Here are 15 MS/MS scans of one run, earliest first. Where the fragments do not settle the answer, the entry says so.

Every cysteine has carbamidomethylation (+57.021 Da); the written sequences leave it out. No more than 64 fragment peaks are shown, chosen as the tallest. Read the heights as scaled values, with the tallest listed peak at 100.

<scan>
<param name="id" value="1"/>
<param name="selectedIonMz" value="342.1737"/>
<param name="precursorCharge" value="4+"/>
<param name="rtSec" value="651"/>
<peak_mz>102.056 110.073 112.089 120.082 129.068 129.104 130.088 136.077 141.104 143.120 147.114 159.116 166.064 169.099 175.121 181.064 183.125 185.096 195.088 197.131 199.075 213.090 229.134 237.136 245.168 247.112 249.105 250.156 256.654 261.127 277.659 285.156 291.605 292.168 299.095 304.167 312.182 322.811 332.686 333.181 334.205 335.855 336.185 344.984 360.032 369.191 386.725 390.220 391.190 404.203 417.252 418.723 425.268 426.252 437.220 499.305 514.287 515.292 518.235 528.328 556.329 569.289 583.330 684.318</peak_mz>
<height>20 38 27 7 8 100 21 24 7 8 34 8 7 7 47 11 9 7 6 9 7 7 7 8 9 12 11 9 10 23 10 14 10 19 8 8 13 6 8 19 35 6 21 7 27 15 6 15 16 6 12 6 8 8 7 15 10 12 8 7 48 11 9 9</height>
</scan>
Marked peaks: y1 at 175.121; imm. H at 110.073; imm. R-NH3 at 112.089; imm. Y at 136.077; y5²⁺ at 292.168; y2 at 312.182; y4²⁺ at 256.654; y5 at 583.330; y3 at 425.268; imm. F at 120.082
Best hit: KFDDNYASLHR [0.85]
Precursor error: +13.4 ppm | Precursor neutral mass: 1364.666 Da | Stretches of unproven order: K1-Y6

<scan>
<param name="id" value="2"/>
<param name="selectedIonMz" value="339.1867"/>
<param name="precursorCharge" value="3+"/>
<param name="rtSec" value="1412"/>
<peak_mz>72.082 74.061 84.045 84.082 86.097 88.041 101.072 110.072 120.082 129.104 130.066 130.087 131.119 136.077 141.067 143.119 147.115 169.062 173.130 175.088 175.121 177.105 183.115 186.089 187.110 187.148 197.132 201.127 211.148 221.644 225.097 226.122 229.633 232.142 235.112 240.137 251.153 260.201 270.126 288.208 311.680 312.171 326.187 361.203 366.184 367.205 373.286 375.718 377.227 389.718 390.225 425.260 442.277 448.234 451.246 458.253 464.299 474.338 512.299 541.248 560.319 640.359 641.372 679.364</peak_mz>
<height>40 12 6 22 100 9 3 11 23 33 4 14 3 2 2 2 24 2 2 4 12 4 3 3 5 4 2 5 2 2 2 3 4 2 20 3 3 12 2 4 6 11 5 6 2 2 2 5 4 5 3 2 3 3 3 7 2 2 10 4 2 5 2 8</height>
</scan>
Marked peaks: imm. L/I at 86.097; imm. F at 120.082; a2 at 235.112; y1 at 175.121; y5-NH3²⁺ at 312.171; imm. H at 110.072; y4 at 512.299; a1 at 88.041; y5-H2O²⁺ at 311.680; imm. Q-NH3 at 84.045; y5 at 640.359; y2 at 288.208; y6²⁺ at 377.227; imm. Q at 101.072; int(HL) at 251.153; y3 at 425.260
Best hit: DFIQSHLR [0.40]; DFIQSHIR [0.40]
Precursor neutral mass: 1014.538 Da

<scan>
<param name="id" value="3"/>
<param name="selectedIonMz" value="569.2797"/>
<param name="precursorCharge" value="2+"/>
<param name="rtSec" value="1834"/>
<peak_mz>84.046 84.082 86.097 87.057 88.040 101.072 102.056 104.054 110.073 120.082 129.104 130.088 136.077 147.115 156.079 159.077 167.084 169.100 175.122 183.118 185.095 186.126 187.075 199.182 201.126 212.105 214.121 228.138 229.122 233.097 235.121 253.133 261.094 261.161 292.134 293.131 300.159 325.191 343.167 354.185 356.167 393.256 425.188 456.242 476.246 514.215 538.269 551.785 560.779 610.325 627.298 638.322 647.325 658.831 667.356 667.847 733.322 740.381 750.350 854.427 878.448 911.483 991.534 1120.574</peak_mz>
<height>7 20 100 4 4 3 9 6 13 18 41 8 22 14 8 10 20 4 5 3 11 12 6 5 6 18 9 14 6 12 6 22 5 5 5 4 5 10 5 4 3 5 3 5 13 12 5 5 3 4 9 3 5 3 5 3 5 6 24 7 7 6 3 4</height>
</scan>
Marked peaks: imm. L/I at 86.097; y2 at 253.133; y8²⁺ at 476.246; imm. H at 110.073; y4 at 514.215; a2 at 159.077; int(PNL) at 325.191; y5 at 627.298; y1 at 156.079; y7 at 854.427; y6 at 740.381; b2 at 187.075; y2-H2O at 235.121; a1 at 88.040; imm. N at 87.057; y3 at 354.185
Best hit: DAPNLICTPH [0.99]
Precursor error: +14.4 ppm | Precursor neutral mass: 1136.545 Da | Stretches of unproven order: D1-A2

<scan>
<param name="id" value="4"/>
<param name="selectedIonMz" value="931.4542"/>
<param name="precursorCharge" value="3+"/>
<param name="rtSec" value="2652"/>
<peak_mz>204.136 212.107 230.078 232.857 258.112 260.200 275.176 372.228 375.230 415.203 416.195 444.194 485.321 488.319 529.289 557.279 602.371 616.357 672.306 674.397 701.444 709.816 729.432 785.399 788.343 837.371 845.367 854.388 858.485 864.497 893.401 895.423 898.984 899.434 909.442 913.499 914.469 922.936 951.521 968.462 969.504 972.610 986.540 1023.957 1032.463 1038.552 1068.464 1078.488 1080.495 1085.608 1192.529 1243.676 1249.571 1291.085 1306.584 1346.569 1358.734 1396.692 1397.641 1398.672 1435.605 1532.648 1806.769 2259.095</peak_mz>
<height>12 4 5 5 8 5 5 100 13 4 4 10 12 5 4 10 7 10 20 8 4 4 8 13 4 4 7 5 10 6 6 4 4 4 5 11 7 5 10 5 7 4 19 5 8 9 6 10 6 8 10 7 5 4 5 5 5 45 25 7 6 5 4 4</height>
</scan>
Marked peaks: y4 at 372.228; y9 at 986.540; y5 at 485.321; y2 at 204.136; y6 at 616.357; y8 at 858.485; b12 at 1192.529; b11 at 1078.488; b21²⁺ at 1032.463; y7 at 729.432; y10 at 1085.608; y12 at 1243.676; y9-NH3 at 969.504; b18-H2O²⁺ at 845.367; b9 at 893.401; b22-NH3²⁺ at 1080.495; y3 at 275.176; b21-NH3²⁺ at 1023.957; y13 at 1358.734; b14 at 1306.584; b16-NH3 at 1532.648; b13 at 1249.571; b3 at 212.107; b19 at 1806.769; y25²⁺ at 1291.085
Best hit: GGPPGQFHDNANGGQN[Deamidated]GTVQEIMIPAGK [0.80]
Precursor neutral mass: 2791.341 Da

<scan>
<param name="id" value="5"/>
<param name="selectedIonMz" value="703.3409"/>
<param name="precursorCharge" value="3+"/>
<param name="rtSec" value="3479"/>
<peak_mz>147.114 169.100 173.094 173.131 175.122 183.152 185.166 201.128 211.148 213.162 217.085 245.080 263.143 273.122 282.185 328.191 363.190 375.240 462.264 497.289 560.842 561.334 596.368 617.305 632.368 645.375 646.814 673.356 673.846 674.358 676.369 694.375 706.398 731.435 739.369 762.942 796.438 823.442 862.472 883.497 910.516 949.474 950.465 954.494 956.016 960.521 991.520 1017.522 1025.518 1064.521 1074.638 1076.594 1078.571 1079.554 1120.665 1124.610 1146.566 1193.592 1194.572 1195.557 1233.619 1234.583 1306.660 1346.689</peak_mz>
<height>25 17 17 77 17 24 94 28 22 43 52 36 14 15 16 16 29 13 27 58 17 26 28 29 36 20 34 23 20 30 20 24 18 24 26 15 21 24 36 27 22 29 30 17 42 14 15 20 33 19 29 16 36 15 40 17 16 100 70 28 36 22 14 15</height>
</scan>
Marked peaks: none
Best hit: no confident match
Precursor neutral mass: 2107.001 Da

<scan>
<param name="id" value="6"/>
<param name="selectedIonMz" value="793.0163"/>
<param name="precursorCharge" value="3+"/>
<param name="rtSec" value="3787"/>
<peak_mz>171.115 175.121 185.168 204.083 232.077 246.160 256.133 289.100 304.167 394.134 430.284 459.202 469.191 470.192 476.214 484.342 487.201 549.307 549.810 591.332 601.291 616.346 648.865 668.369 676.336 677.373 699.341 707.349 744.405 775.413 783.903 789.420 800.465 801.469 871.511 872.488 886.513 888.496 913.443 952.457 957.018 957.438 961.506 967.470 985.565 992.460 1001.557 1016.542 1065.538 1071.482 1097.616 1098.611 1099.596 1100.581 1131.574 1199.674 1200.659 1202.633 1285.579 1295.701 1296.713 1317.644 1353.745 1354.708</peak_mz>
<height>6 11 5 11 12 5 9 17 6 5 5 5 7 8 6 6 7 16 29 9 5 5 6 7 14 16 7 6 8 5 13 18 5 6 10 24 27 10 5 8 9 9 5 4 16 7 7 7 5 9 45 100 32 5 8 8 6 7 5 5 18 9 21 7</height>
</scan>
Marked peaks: y1 at 175.121; y9 at 1071.482; y18²⁺ at 992.460; y6 at 707.349; b3 at 394.134; y11 at 1285.579
Best hit: DDYASAFQGHDVGFCCLGTTR [0.75]
Precursor neutral mass: 2376.027 Da

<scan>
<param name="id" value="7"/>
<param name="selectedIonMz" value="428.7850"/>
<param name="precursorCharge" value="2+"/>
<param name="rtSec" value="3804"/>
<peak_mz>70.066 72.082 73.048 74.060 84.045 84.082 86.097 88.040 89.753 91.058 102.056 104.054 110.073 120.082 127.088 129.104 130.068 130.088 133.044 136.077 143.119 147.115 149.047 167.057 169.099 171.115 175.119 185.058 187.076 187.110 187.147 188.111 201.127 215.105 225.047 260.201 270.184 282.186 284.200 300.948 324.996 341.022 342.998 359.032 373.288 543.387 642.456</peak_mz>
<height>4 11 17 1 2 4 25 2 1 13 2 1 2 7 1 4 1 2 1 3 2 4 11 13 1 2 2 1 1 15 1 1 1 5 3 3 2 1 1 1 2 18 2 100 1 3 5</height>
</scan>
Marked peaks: imm. L/I at 86.097; a2 at 187.110; imm. V at 72.082; y6 at 642.456; b2 at 215.105; y1-H2O at 129.104; y1 at 147.115; imm. K-NH3 at 84.082; y2 at 260.201; y5 at 543.387; a1 at 88.040; int(VVA) at 270.184; y1-NH3 at 130.088; int(AVI) at 284.200; y3 at 373.288
Best hit: DVVAVILK [0.75]
Precursor neutral mass: 855.555 Da

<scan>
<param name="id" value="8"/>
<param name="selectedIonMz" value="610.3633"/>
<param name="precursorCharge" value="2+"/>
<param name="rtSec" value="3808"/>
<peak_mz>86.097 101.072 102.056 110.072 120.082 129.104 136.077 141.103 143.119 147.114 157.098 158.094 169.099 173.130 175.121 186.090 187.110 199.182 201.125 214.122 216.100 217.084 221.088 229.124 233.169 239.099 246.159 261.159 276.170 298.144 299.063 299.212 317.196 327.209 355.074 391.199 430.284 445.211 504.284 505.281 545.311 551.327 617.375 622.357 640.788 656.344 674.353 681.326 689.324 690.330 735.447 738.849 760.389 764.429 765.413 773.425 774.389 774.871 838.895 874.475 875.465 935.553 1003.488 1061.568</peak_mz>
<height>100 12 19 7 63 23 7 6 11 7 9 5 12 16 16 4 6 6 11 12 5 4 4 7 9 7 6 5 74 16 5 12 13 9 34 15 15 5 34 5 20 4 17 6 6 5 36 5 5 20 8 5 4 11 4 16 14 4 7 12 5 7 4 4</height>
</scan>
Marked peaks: imm. L/I at 86.097; a2 at 129.104; imm. Q at 101.072; b2 at 157.098; y6 at 735.447; imm. Y at 136.077; y1 at 147.114; y8 at 935.553; y5 at 622.357; y4 at 551.327
Best hit: VGQSIIAYLQK [0.75]
Precursor neutral mass: 1218.712 Da

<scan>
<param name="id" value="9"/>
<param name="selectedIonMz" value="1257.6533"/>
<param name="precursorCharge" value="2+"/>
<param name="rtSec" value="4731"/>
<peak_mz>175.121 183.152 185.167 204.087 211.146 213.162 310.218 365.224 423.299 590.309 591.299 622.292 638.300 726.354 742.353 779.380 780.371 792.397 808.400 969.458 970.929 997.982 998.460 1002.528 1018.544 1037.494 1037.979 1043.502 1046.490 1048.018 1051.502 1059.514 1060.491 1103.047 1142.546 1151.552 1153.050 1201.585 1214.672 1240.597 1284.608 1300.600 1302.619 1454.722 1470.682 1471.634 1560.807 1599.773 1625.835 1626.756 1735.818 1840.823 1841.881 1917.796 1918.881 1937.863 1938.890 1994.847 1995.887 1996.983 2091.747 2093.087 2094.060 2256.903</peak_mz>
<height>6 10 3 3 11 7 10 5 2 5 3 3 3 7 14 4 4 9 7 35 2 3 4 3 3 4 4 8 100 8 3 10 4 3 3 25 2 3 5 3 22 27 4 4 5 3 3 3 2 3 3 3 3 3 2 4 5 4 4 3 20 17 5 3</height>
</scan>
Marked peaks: y22²⁺ at 1046.490; y20²⁺ at 969.458; y13 at 1300.600; y24²⁺ at 1151.552; y7 at 742.353; int(PL) at 211.146; b3 at 310.218; int(PL-CO) at 183.152; y10 at 1043.502; b2 at 213.162; y1 at 175.121; y15 at 1470.682; b13 at 1214.672; int(PLPG) at 365.224; y22-H2O²⁺ at 1037.494; y22-NH3²⁺ at 1037.979; y20 at 1937.863; y19 at 1840.823; y16 at 1599.773; y21²⁺ at 997.982; y24-H2O²⁺ at 1142.546; a2 at 185.167; y23²⁺ at 1103.047; b18 at 1625.835; b4 at 423.299
Best hit: IVPLPGPP[Oxidation]GAEGLP[Oxidation]GSPGFP[Oxidation]GPQGDR [0.25]
Precursor neutral mass: 2513.292 Da

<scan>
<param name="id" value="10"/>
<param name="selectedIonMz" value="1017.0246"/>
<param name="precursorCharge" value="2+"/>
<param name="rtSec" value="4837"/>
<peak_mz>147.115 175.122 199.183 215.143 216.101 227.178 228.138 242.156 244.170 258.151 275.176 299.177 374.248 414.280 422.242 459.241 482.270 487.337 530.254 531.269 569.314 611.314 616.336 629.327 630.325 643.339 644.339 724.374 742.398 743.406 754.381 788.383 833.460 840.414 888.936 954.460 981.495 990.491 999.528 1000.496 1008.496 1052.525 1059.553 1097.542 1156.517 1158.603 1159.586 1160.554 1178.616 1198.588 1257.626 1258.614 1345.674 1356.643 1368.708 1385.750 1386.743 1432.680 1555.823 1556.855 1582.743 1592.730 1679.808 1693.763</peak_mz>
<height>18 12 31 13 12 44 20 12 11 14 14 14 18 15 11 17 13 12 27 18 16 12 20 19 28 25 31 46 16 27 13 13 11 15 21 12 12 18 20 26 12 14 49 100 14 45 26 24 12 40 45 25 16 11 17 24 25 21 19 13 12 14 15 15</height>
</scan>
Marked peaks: y10 at 1097.542; b2 at 227.178; y11 at 1198.588; a2 at 199.183; y9 at 1000.496; b11-H2O at 1159.586; y13 at 1432.680; y1 at 147.115; y12 at 1345.674; y15 at 1693.763; y14 at 1592.730; y4 at 482.270; parent-NH3²⁺ at 1008.496
Best hit: IIITCSFTPGSCTLTAYK [0.99]
Precursor error: +16.6 ppm | Precursor neutral mass: 2032.035 Da | Stretches of unproven order: G10-L14, T15-Y17

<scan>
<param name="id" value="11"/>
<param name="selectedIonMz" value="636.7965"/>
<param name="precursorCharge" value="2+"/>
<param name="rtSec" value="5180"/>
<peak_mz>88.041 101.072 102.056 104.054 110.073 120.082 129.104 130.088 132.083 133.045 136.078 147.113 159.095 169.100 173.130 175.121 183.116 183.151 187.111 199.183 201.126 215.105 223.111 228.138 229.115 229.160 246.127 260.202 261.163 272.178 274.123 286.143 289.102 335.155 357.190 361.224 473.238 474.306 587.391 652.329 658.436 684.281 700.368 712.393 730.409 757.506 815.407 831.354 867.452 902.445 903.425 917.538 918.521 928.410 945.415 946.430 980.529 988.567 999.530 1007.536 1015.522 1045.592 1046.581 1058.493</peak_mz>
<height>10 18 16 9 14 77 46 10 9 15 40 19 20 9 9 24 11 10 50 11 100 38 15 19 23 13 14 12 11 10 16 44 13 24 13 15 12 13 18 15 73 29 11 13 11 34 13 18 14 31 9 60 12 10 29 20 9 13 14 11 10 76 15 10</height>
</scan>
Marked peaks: imm. F at 120.082; a2 at 187.111; b2 at 215.105; y5 at 684.281; y2 at 335.155; y1 at 175.121; y6 at 831.354; imm. C(cam) at 133.045; y8 at 1058.493; a1 at 88.041
Best hit: DVLNFFSDCR [0.65]
Precursor neutral mass: 1271.578 Da

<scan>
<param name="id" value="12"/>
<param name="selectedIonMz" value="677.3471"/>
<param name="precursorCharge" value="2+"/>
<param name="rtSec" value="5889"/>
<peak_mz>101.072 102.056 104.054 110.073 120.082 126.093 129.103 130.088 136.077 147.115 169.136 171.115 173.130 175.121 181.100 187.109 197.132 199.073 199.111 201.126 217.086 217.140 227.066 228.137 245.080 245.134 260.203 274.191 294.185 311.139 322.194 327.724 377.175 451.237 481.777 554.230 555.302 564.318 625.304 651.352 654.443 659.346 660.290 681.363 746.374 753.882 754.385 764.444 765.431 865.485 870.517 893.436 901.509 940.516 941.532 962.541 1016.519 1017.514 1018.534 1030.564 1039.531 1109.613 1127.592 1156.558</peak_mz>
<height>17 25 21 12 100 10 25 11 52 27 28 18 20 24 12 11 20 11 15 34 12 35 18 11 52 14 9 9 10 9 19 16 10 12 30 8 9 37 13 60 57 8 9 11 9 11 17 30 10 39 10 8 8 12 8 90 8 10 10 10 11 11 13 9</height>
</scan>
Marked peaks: imm. F at 120.082; y8 at 962.541; y5 at 651.352; b2 at 245.080; y7 at 865.485; y4 at 564.318; int(IS) at 201.126; y8²⁺ at 481.777; y6 at 764.444; a1 at 102.056; y1 at 175.121; int(IS-CO) at 173.130; y2 at 322.194; b2-H2O at 227.066; int(PT-CO) at 171.115; int(PT) at 199.111; a2 at 217.086; y3 at 451.237; int(PT-H2O) at 181.100; y9 at 1109.613; y9²⁺ at 555.302
Best hit: EDFPTISLEFR [0.99]
Precursor error: +13.6 ppm | Precursor neutral mass: 1352.680 Da | Stretches of unproven order: E1-D2

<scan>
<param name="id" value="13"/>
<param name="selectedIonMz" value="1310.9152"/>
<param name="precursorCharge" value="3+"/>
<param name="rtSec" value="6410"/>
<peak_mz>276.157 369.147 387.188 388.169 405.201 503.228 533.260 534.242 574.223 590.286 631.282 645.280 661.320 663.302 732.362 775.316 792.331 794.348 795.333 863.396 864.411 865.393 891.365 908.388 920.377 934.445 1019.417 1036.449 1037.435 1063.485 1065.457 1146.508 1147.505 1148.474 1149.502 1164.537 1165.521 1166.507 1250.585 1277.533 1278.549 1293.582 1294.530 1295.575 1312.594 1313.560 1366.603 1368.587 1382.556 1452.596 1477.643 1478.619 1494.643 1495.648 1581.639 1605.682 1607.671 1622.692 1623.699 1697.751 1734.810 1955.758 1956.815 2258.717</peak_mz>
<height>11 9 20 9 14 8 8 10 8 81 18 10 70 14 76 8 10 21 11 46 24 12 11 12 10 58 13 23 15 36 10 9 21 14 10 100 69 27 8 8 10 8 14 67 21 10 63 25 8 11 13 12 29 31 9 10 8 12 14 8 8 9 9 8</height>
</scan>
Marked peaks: b11 at 1295.575; b12 at 1366.603; b13 at 1495.648; b10 at 1166.507; y3-H2O at 387.188; b10-H2O at 1148.474; y3 at 405.201; b13-H2O at 1477.643; b13-NH3 at 1478.619; y2 at 276.157; b11-NH3 at 1278.549; b9 at 1065.457; b10-NH3 at 1149.502; y3-NH3 at 388.169; y28-H2O²⁺ at 1697.751; b11-H2O at 1277.533; y23²⁺ at 1382.556
Best hit: QSTSNRDFETEAEDESIYFTPELYDPEDTDEEK as its M+1 isotope [0.60]
Precursor neutral mass: 3929.724 Da (M+1 peak)

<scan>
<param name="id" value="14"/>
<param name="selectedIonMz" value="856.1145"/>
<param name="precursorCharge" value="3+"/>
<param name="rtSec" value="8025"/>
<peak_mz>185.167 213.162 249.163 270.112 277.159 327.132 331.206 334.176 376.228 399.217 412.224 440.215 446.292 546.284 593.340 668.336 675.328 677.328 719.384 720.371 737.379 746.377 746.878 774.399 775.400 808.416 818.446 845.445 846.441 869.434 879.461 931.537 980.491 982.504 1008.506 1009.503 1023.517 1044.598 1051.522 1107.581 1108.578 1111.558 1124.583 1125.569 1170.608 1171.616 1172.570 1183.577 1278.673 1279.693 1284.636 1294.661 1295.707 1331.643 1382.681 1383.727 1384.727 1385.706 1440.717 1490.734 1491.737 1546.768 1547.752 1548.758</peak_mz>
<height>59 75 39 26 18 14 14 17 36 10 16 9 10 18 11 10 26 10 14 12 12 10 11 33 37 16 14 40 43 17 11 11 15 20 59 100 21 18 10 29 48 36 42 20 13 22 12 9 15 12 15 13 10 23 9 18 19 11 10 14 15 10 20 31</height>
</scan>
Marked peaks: none
Best hit: unidentified
Precursor neutral mass: 2565.322 Da

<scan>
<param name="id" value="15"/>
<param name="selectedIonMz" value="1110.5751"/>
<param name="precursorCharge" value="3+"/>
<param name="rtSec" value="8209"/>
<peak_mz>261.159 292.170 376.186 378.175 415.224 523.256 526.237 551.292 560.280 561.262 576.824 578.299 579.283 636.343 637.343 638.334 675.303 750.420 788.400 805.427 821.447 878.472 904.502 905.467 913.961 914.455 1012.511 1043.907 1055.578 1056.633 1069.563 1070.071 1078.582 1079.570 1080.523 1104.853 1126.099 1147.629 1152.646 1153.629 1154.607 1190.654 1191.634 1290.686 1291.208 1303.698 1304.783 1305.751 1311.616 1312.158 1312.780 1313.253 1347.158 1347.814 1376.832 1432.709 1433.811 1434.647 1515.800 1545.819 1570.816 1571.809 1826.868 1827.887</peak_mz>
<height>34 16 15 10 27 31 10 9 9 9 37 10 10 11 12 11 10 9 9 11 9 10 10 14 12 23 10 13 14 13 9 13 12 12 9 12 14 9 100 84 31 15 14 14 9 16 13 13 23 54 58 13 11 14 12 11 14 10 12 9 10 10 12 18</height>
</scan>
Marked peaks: y10 at 1152.646; y10²⁺ at 576.824; y17²⁺ at 914.455; y17 at 1827.887; y9 at 1055.578; b7 at 805.427; b8 at 904.502; b6-NH3 at 675.303; b3 at 378.175; b7-NH3 at 788.400
Best hit: DYVNSLLVQGGVGSLPGTSN[Deamidated]SMPPLDVENIQK [0.25]; DYVN[Deamidated]SLLVQGGVGSLPGTSNSMPPLDVENIQK [0.15]
Precursor neutral mass: 3328.703 Da

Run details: Sample organism: Homo sapiens. Human proximal tubular HK-2 cells were exposed to sodium oxalate (with sodium selenite also studied) to investigate oxalate-induced injury and ferroptosis by label-free proteomics. These runs hold untreated HK-2 cells and sodium oxalate-treated cells, three replicates each. Conditions of this sample: strain: HK-2; material: cells. The peptides come from proteins digested with trypsin. Acquisition details: instrument Q Exactive, fragmentation HCD.